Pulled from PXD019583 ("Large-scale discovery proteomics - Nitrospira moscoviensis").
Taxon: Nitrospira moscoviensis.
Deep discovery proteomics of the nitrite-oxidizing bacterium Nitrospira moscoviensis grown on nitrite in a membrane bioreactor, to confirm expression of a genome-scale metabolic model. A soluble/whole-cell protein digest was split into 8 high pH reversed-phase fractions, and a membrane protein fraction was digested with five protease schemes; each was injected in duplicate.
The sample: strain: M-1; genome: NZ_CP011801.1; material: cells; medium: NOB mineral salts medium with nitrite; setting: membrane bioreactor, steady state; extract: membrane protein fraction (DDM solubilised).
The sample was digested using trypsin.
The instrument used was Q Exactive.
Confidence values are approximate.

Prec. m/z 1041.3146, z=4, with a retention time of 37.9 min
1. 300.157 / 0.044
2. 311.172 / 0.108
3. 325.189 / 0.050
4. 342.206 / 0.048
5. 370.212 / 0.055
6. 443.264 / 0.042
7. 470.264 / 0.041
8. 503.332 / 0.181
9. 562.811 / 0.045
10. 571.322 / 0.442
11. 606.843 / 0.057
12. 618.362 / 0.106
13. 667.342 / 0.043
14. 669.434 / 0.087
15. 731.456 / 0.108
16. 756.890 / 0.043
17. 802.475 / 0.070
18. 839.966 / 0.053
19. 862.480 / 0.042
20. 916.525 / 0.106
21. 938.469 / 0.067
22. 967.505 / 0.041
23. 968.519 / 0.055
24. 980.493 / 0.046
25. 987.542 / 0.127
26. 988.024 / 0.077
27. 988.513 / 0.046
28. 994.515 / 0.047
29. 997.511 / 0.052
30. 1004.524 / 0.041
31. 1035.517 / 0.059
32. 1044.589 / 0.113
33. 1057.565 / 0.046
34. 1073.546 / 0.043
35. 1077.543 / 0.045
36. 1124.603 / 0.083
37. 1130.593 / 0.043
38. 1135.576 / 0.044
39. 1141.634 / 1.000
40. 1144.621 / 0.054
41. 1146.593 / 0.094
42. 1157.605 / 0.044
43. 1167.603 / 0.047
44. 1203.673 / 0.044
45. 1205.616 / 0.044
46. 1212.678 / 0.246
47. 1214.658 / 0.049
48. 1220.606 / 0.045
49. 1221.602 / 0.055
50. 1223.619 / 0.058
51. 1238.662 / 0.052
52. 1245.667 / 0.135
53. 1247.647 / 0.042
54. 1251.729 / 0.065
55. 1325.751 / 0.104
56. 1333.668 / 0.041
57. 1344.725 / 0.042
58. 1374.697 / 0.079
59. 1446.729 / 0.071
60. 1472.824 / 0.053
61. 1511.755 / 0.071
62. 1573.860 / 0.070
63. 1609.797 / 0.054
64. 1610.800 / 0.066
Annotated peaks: 503.33: y4, 618.36: y5 +D, 802.48: y7 +AL, 916.53: y8 +N, 987.54: y9 +A, 1044.59: y10 +G, 1141.63: y11 +P, 571.32: y11^2+, 1212.68: y12 +A, 606.84: y12^2+, 1325.75: y13 +L, 1472.82: y14 +F, 1573.86: y15 +T, 342.21: b3 +VEL, 470.26: b5 +GA, 1220.61: b34^3+, 1124.60: y11-NH3, 562.81: y11-NH3^2+, 667.34: b7-H2O, 300.16: internal ELG, 311.17: internal PNV, 370.21: internal LGAQ
Candidates:
  VELGAQSYVMEGRWNGKPNVFLITFLAPGANALDTVKR (90%)
Monoisotopic mass: 4161.1834 Da
Precursor error: +11.0 ppm
Share of listed intensity explained: 57%
Backbone bonds with an ion: 13 of 37
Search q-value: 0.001
Source protein: Multidrug efflux system protein (NITMOv2_0025, A0A0K2G6J6)
Neutral mass: 4161.229 Da
Residues whose order the peaks leave open: V1-L3, G4-A5, Q6-I23, A32-L33, T35-R38